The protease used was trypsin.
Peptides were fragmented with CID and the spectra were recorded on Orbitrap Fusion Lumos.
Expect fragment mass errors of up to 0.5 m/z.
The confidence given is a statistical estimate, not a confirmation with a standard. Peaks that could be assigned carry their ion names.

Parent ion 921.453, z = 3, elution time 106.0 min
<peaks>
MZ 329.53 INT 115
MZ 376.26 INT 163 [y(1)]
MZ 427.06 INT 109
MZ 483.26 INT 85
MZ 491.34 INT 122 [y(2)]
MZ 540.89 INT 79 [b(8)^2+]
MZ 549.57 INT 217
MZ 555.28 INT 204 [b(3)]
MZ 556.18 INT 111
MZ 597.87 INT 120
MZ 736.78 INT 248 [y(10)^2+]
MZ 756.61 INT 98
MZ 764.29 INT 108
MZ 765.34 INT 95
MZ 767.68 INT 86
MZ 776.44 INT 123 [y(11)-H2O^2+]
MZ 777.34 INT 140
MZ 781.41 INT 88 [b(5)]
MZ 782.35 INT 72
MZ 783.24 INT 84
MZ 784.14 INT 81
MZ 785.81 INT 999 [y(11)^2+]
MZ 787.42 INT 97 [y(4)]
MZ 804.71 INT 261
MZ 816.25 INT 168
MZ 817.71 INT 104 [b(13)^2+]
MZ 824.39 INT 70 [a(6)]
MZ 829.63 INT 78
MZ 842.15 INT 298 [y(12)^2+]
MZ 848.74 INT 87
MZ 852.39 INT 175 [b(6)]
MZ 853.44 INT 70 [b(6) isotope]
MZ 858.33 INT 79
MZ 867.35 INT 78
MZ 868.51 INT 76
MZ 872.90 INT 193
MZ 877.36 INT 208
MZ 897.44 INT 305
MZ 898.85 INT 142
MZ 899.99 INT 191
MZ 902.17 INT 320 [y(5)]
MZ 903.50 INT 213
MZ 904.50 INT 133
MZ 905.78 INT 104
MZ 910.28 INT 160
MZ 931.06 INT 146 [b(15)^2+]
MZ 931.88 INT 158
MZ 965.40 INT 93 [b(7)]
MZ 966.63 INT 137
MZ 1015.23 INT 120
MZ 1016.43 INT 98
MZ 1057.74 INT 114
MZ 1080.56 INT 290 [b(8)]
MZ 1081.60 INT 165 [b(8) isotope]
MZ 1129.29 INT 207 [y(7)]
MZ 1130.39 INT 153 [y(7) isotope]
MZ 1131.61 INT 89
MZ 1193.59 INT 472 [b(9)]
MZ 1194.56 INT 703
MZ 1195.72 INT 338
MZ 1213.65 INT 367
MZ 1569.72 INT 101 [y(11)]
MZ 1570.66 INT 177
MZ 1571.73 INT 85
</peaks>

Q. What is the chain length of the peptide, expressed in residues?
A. Number of residues: 20.

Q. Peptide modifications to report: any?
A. Yes. Present: a TMT 6/10/11-plex tag on the N-terminus, phosphorylation on S17 and a TMT 6/10/11-plex tag on K20.

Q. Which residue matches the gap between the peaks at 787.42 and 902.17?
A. They sit 114.75 apart, and that matches aspartate (D) (residue mass 115.03).

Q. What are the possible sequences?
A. [TMT6plex]-VPEPEALDLPDDLNLDS[Phospho]EDK[TMT6plex]
Est. probability: 0.99

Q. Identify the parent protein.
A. Midasin (MDN1, Q9NU22), residues 4873 to 4892.